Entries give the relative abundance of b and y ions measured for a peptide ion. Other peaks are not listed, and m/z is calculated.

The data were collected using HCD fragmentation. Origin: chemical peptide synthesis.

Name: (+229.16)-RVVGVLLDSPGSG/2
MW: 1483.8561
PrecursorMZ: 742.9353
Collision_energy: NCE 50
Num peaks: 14
163.071 340 y2
220.093 220 y3
317.146 619 y4
386.271 999 b1
427.295 450 b6^2+
483.837 100 b7^2+
485.340 150 b2
541.350 340 b8^2+
584.408 150 b3
641.430 949 b4
740.498 909 b5
853.582 390 b6
966.666 100 b7
1081.693 320 b8

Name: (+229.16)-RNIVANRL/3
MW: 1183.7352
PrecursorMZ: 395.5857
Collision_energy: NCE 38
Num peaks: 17
132.102 263 y1
193.639 484 b1^2+
250.661 431 b2^2+
288.203 63 y2
307.203 242 b3^2+
356.737 305 b4^2+
386.271 95 b1
392.256 315 b5^2+
402.246 158 y3
449.277 400 b6^2+
473.283 999 y4
500.314 74 b2
572.352 599 y5
613.398 63 b3
685.436 95 y6
712.467 74 b4
799.478 147 y7

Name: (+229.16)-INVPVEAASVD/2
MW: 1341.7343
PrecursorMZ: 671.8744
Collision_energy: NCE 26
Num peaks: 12
233.113 190 y2
320.145 95 y3
391.182 32 y4
457.297 48 b2
556.366 808 b3
653.418 32 b4
752.487 793 b5
787.383 32 y8
881.529 999 b6
952.567 397 b7
1023.604 524 b8
1110.636 349 b9

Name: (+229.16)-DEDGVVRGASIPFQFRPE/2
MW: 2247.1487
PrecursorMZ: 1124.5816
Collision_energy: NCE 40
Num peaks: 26
245.113 819 y2
345.197 649 b1
401.214 100 y3
474.240 240 b2
548.283 100 y4
589.267 779 b3
608.312 100 b10^2+
646.288 420 b4
664.854 110 b11^2+
676.341 220 y5
713.380 130 b12^2+
745.357 480 b5
752.407 70 y13^2+
786.915 120 b13^2+
823.410 80 y6
830.452 999 y15^2+
844.425 200 b6
850.944 280 b14^2+
887.965 110 y16^2+
920.462 519 y7
924.478 70 b15^2+
952.487 250 y17^2+
1000.526 70 b7
1120.579 100 y9
1248.637 290 y11
1328.701 70 b11

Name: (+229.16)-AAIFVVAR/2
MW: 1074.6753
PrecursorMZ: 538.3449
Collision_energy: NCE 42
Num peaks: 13
175.119 859 y1
246.156 100 y2
301.207 270 b1
345.224 60 y3
372.244 440 b2
444.293 70 y4
485.328 699 b3
591.361 120 y5
632.397 999 b4
704.445 90 y6
731.465 500 b5
775.482 140 y7
830.534 100 b6

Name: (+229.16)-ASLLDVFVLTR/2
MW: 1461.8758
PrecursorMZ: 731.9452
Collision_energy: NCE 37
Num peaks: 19
175.119 380 y1
276.167 50 y2
301.207 200 b1
388.239 230 b2
389.251 60 y3
501.323 160 b3
614.407 110 b4
635.388 70 y5
729.434 999 b5
734.456 809 y6
828.503 569 b6
849.483 170 y7
962.567 190 y8
975.571 649 b7
1074.640 350 b8
1075.651 280 y9
1162.683 400 y10
1187.724 80 b9
1288.771 130 b10

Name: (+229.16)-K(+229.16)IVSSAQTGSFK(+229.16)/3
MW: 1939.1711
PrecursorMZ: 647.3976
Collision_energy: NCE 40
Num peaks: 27
294.218 509 b1^2+
350.760 599 b2^2+
376.276 999 y1
400.294 649 b3^2+
443.810 679 b4^2+
487.326 829 b5^2+
522.845 480 b6^2+
523.344 679 y2
586.874 589 b7^2+
587.428 330 b1
610.376 400 y3
637.398 120 b8^2+
665.908 70 b9^2+
667.398 899 y4
709.424 50 b10^2+
768.445 749 y5
799.581 190 b3
886.613 170 b4
896.504 160 y6
967.541 90 y7
973.645 250 b5
1044.682 220 b6
1054.573 70 y8
1141.605 190 y9
1172.740 100 b7
1240.673 80 y10
1353.758 70 y11

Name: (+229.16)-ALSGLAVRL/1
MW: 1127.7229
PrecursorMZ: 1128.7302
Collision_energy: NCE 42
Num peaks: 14
288.203 60 y2
301.207 999 b1
387.271 30 y3
414.291 599 b2
458.309 60 y4
501.323 490 b3
558.345 979 b4
571.393 20 y5
628.414 30 y6
671.429 779 b5
715.446 40 y7
742.466 579 b6
841.534 160 b7
997.636 80 b8

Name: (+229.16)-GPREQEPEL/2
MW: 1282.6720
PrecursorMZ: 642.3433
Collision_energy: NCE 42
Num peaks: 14
132.102 120 y1
261.145 140 y2
287.192 330 b1
335.198 340 b4^2+
358.197 649 y3
399.227 450 b5^2+
463.748 999 b6^2+
512.275 679 b7^2+
540.346 50 b3
576.796 500 b8^2+
669.388 260 b4
797.447 140 b5
926.489 300 b6
997.495 140 y8

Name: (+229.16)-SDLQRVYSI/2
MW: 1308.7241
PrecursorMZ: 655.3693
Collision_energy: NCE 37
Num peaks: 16
132.102 80 y1
219.134 350 y2
317.202 160 b1
382.197 50 y3
415.240 669 b5^2+
432.229 999 b2
464.774 160 b6^2+
545.313 549 b3
546.306 390 b7^2+
589.822 250 b8^2+
637.367 60 y5
673.372 230 b4
765.425 180 y6
878.509 490 y7
928.541 20 b6
993.536 70 y8

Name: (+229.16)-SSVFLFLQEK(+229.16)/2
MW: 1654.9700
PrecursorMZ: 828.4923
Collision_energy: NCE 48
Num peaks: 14
317.202 490 b1
376.276 250 y1
404.234 999 b2
447.268 20 y5^2+
503.303 839 b3
505.318 150 y2
633.377 90 y3
650.371 709 b4
746.461 70 y4
763.455 290 b5
893.529 30 y5
910.524 90 b6
1006.613 10 y6
1023.608 20 b7

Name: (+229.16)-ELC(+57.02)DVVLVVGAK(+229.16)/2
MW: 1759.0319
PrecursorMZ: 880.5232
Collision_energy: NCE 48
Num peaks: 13
359.213 809 b1
376.276 230 y1
447.313 90 y2
472.297 220 b2
504.334 210 y3
603.403 100 y4
632.328 100 b3
702.471 40 y5
747.354 999 b4
815.555 20 y6
846.423 270 b5
945.491 150 b6
1058.575 40 b7

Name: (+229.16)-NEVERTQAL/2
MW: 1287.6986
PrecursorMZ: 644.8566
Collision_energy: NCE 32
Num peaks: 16
132.102 180 y1
203.139 320 y2
331.198 50 y3
344.213 430 b1
429.238 699 b5^2+
432.245 40 y4
473.256 709 b2
479.761 320 b6^2+
543.791 799 b7^2+
572.324 579 b3
579.309 999 b8^2+
701.367 579 b4
717.389 130 y6
816.457 370 y7
945.500 150 y8
1086.574 30 b7

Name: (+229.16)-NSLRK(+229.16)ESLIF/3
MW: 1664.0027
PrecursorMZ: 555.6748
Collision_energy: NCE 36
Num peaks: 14
166.086 839 y1
279.170 320 y2
344.213 160 b1
350.719 80 b4^2+
431.245 479 b2
544.329 360 b3
561.348 120 y7^2+
593.869 120 b6^2+
617.890 120 y8^2+
637.385 599 b7^2+
661.406 200 y9^2+
693.927 999 b8^2+
750.469 240 b9^2+
965.587 160 y6